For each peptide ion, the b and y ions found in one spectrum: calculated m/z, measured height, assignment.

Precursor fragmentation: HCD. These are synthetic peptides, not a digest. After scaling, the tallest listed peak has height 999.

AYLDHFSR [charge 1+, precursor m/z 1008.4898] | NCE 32
175.119	49	y1
235.108	4	b2
262.151	22	y2
409.219	33	y3
546.278	999	y4
600.278	87	b5
661.305	22	y5
747.346	109	b6
774.389	10	y6
834.378	61	b7
937.453	6	y7

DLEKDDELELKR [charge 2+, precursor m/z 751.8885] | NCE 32
175.119	484	y1
229.118	500	b2
303.214	84	y2
358.161	112	b3
416.298	191	y3
545.341	107	y4
573.312	627	y9++
601.283	173	b5
637.833	284	y10++
658.425	220	y5
694.375	273	y11++
716.310	110	b6
787.467	256	y6
902.494	470	y7
1017.521	999	y8
1145.616	388	y9
1274.659	194	y10

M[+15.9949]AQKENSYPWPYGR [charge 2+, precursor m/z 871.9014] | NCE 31
175.119	57	y1
219.080	112	b2
232.140	94	y2
347.138	249	b3
395.204	56	y3
475.233	129	b4
492.257	730	y4
604.276	125	b5
678.336	111	y5
698.836	134	y11++
775.389	999	y6
798.384	49	y13++
938.452	290	y7
968.414	46	b8
1025.484	252	y8
1139.527	354	y9
1251.546	49	b10
1268.569	496	y10
1396.664	234	y11
1524.723	46	y12

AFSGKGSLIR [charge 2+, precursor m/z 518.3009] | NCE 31
175.119	195	y1
219.113	357	b2
288.203	39	y2
306.145	83	b3
337.221	96	y6++
365.732	172	y7++
401.287	27	y3
409.248	999	y8++
482.782	426	y9++
488.319	80	y4
491.261	9	b5
545.341	818	y5
673.436	149	y6
730.457	363	y7
748.399	16	b8
817.489	946	y8
861.483	15	b9
964.557	26	y9

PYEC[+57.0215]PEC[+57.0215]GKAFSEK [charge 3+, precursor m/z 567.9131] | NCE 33
147.113	891	y1
261.123	937	b2
276.155	87	y2
355.198	50	y6++
363.187	250	y3
390.166	304	b3
463.724	161	y8++
510.256	220	y4
528.245	65	y9++
550.197	530	b4
576.771	999	y10++
581.293	358	y5
596.742	65	b10++
656.787	919	y11++
721.308	492	y12++
766.409	560	y7
776.292	109	b6
778.313	68	b13++
802.840	680	y13++
926.440	334	y8
1055.483	146	y9
1152.535	864	y10
1312.566	77	y11

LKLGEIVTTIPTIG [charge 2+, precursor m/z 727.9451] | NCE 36
189.123	545	y2
242.186	161	b2
290.171	180	y3
355.270	95	b3
377.247	15	b7++
387.224	999	y4
412.292	22	b4
427.771	6	b8++
541.334	208	b5
654.419	223	b6
753.487	192	b7
854.535	80	b8
955.582	191	b9
1068.666	156	b10
1165.719	3	b11
1266.767	15	b12

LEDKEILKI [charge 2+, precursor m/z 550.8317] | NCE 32
132.102	191	y1
243.134	601	b2
260.197	862	y2
358.161	155	b3
364.695	15	b6++
372.255	41	y6++
373.281	202	y3
429.768	216	y7++
485.284	307	b8++
486.256	480	b4
486.365	105	y4
494.290	675	y8++
615.298	676	b5
615.408	155	y5
728.383	999	b6
743.503	166	y6
841.467	669	b7
858.529	508	y7
969.562	88	b8
987.572	346	y8